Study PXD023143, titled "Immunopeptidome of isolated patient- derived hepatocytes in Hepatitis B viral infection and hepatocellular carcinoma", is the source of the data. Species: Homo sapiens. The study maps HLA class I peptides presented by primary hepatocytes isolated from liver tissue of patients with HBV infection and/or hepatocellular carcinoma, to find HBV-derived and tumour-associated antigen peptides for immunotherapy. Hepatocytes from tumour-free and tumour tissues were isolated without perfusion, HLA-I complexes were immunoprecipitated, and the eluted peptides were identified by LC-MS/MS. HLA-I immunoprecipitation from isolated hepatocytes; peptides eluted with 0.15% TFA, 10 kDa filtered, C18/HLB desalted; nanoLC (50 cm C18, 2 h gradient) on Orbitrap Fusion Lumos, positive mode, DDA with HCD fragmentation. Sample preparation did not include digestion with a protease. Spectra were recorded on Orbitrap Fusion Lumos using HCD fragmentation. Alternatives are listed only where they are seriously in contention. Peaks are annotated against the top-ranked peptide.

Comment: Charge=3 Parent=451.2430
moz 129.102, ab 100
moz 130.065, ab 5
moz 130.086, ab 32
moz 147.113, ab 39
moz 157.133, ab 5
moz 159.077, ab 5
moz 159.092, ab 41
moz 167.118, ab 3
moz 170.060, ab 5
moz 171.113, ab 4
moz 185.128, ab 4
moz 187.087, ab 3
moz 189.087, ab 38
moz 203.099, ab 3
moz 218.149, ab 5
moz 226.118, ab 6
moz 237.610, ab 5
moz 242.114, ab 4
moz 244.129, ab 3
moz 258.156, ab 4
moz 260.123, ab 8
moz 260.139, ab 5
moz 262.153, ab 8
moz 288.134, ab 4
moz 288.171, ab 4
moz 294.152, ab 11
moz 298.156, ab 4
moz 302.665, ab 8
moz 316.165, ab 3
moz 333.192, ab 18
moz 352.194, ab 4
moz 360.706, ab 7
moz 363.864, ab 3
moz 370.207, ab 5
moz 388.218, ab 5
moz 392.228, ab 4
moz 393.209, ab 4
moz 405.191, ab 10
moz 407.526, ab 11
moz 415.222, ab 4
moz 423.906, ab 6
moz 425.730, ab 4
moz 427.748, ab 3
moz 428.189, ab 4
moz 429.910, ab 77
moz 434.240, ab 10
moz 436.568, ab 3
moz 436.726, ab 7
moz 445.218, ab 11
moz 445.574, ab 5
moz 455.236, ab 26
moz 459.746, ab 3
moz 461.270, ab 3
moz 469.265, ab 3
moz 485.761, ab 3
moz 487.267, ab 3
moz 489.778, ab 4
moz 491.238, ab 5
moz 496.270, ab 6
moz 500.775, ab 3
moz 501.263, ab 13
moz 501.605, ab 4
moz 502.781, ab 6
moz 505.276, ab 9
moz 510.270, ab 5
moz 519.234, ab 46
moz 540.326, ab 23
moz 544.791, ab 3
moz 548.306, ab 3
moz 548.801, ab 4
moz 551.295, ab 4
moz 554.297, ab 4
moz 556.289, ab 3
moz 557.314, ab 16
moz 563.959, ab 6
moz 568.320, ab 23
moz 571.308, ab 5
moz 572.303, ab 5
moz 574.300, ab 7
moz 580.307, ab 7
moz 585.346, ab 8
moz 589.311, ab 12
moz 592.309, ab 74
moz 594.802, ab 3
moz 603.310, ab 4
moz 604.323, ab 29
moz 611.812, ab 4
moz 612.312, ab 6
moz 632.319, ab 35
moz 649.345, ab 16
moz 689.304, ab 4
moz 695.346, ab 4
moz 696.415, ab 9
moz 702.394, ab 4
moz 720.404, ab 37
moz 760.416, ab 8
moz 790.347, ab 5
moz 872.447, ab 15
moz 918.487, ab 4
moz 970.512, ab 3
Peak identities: 129.102 = y1-H2O; 429.910 = prec-CH4SO(3+); 592.309 = y5; 519.234 = b4; 159.092 = imm W; 147.113 = y1; 720.404 = y6; 632.319 = b5; 130.086 = y1-NH3; 604.323 = a5; 455.236 = b4-CH4SO; 568.320 = b5-CH4SO; 333.192 = y2; 501.263 = b9-H2O(2+); 589.311 = y10-H2O(2+); 434.240 = y3; 405.191 = b3; 505.276 = y4; 696.415 = b6-CH4SO; 260.123 = b4(2+); 760.416 = b6; 574.300 = y5-H2O; 360.706 = y6(2+); 159.077 = internal SA; 510.270 = b9(2+); 491.238 = a4; 388.218 = internal KSAT; 260.139 = internal TW-CO; 415.222 = b7-H2O(2+); 603.310 = b10(2+); 288.134 = internal TW; 918.487 = b8; 258.156 = b2; 352.194 = y6-NH3(2+); 702.394 = y6-H2O; 316.165 = y2-NH3; 203.099 = b3(2+); 459.746 = b8(2+); 487.267 = y4-H2O
ID: RTM(+15.99)NIKSATWK
How sure: almost certain, 99%
Modified residues: oxidation on M3; Elemental formula: C58H98N18O17S; Theoretical neutral mass: 1350.7078 Da; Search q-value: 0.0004; Taxon: Homo sapiens; Measured neutral mass: 1350.707 Da